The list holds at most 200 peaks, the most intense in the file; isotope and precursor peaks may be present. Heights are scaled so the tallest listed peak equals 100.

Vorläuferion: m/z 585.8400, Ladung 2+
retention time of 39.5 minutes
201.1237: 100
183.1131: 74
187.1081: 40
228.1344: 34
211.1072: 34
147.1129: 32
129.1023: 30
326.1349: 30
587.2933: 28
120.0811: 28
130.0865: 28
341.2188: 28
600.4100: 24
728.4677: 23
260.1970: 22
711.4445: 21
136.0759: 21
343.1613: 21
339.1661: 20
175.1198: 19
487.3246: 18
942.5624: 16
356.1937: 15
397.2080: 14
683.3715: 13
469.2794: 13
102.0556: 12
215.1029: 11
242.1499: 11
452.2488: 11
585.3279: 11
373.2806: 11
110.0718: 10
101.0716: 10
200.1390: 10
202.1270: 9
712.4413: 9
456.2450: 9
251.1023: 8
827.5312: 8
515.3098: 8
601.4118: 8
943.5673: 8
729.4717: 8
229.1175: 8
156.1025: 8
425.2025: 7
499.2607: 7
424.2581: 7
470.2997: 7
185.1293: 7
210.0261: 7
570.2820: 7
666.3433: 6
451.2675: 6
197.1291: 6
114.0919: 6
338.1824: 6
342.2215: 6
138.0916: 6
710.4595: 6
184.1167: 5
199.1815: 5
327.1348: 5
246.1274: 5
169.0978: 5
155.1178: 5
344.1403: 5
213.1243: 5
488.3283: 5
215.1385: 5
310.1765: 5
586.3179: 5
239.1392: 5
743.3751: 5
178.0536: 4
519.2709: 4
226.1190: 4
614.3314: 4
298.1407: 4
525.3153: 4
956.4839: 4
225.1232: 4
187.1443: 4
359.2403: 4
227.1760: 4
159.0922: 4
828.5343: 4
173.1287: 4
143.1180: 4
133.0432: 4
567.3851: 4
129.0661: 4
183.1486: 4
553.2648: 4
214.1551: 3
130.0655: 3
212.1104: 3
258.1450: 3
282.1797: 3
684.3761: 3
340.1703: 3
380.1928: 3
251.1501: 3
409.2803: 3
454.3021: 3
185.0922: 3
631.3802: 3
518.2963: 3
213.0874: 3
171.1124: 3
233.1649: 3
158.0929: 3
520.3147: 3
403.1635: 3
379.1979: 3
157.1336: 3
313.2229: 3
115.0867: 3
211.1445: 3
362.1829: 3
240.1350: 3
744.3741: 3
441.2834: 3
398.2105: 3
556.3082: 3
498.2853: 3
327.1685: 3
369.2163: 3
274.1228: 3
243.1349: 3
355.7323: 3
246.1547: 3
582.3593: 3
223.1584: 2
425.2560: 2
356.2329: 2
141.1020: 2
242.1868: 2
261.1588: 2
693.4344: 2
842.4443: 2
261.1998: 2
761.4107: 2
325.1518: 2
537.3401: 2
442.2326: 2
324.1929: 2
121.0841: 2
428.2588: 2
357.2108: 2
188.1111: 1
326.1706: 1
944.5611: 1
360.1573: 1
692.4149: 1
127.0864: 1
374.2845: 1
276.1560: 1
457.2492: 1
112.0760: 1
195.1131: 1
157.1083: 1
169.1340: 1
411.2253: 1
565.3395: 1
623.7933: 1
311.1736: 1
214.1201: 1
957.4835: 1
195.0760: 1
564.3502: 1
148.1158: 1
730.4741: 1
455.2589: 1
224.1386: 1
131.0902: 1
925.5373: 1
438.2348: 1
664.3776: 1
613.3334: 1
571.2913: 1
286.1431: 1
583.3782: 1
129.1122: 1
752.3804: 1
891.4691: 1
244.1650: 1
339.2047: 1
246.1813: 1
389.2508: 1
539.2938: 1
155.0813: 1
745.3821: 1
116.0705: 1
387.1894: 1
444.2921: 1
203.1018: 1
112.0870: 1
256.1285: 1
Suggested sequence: EVDVQLNLIK
Certainty: almost certain
Modified residues: none | Theoretical neutral mass: 1169.6656 Da | Precursor mass error: -0.1 ppm | Share of listed intensity explained: 45% | Backbone bonds with an ion: 8 of 9 | Source protein: Coiled-coil domain-containing protein 39 (CCDC39, Q9UFE4) | Protein's organism: Homo sapiens | Order not fixed by the main ion series: E1-V2
Peak annotations: 101.0716 -> imm(Q), 102.0556 -> a1, 129.1023 -> y1-H2O, 130.0865 -> y1-NH3, 131.0902 -> y1-NH3 13C, 147.1129 -> y1, 148.1158 -> y1 13C, 201.1237 -> a2, 202.1270 -> a2 13C, 211.1072 -> b2-H2O, 212.1104 -> b2-H2O 13C, 229.1175 -> b2, 242.1868 -> y2-H2O, 260.1970 -> y2, 261.1998 -> y2 13C, 326.1349 -> b3-H2O, 327.1348 -> b3-H2O 13C, 341.2188 -> internal VQL, 342.2215 -> internal VQL 13C, 343.1613 -> internal DVQ, 356.1937 -> internal QLN, 373.2806 -> y3, 374.2845 -> y3 13C, 425.2025 -> b4-H2O, 442.2326 -> internal VDVQ, 454.3021 -> internal LNLI, 455.2589 -> internal VQLN, 456.2450 -> internal DVQL, 457.2492 -> internal DVQL 13C, 469.2794 -> internal QLNL, 470.2997 -> y4-NH3, 487.3246 -> y4, 488.3283 -> y4 13C, 553.2648 -> b5-H2O, 583.3782 -> y5-NH3, 600.4100 -> y5, 601.4118 -> y5 13C, 666.3433 -> b6-H2O, 711.4445 -> y6-NH3, 712.4413 -> y6-NH3 13C, 728.4677 -> y6, 729.4717 -> y6 13C, 730.4741 -> y6 13C2, 827.5312 -> y7, 828.5343 -> y7 13C, 925.5373 -> y8-NH3, 942.5624 -> y8, 943.5673 -> y8 13C

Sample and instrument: Organism(s): Homo sapiens. The sample: material: ejaculated spermatozoa. The proteins underwent trypsin digestion. The spectra were recorded with HCD fragmentation.